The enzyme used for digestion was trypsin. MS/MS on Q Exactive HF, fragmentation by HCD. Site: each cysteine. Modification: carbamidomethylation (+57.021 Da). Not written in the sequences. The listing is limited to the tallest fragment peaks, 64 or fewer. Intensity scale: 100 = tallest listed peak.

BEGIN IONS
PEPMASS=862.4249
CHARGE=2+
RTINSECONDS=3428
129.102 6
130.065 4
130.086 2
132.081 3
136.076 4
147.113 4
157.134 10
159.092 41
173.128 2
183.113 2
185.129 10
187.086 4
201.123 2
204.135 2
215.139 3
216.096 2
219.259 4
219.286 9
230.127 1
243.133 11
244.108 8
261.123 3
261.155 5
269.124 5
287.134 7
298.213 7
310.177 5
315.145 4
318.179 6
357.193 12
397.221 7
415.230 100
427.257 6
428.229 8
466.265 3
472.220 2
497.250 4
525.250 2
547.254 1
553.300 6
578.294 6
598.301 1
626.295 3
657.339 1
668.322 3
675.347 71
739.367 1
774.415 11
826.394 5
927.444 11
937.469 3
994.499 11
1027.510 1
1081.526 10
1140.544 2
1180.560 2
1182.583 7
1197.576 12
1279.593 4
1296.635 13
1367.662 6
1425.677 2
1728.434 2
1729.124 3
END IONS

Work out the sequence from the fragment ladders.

From precursor m/z 862.4249 and charge 2+, the neutral mass comes to 1722.835 Da.

In the y series, reading runs from the C-terminus and begins at water plus a proton (19.018):
y1 147.113: +128.095 = K
y2 204.135: +57.022 = G
y3 261.155: +57.020 = G
y4 318.179: +57.024 = G
y5 415.230: +97.051 = P
y6 578.294: +163.064 = Y
y7 675.347: +97.053 = P
y8 774.415: +99.068 = V
y9 937.469: +163.054 = Y
y10 994.499: +57.030 = G
y11 1081.526: +87.027 = S
y12 1182.583: +101.057 = T
y13 1296.635: +114.052 = N
y14 1367.662: +71.027 = A
Step from the last y ion to MH+: 356.18 = an unassigned stretch

From the N-terminus, the b series, with one proton (1.007) as its origin:
b ion 357.193: +356.186 = an unassigned stretch
b ion 428.229: +71.036 = A

These steps get as far as [356.186]ANTSGYVPYPGGGK, leaving the gaps open.

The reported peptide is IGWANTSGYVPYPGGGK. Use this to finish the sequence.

The gap of 356.186 is IGW, calculated 356.185.
The whole peptide comes to 1722.837 Da, against 1722.835 measured.

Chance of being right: 0.99
Matched peaks: y1 +K = 147.113 | y2 +G = 204.135 | y3 +G = 261.155 | y4 +G = 318.179 | y5 +P = 415.230 | y6 +Y = 578.294 | y7 +P = 675.347 | y8 +V = 774.415 | y9 +Y = 937.469 | y10 +G = 994.499 | y11 +S = 1081.526 | y12 +T = 1182.583 | y13 +N = 1296.635 | y14 +A = 1367.662 | b3 +IGW = 357.193 | b4 +A = 428.229 | y1-H2O = 129.102 | y1-NH3 = 130.086 | y13-NH3 = 1279.593 | b5-NH3 = 525.250 | b6-NH3 = 626.295 | int NT = 216.096 | int GW = 244.108 | int PY = 261.123 | int PGGG = 269.124 | int ANT = 287.134 | int GWA = 315.145 | int PYPGG = 472.220 | imm Y = 136.076 | imm W = 159.092
Likely co-fragmented peptide: AILEVGNVTSADSGVYK (2+, m/z 861.95): b2 = 185.129 | b3 = 298.213 | y2 = 310.177 | b4 = 427.257 | y4 = 466.265 | y5 = 553.300 | y6 = 668.322 | y7 = 739.367 | y8 = 826.394 | y9 = 927.444 | y12 = 1197.576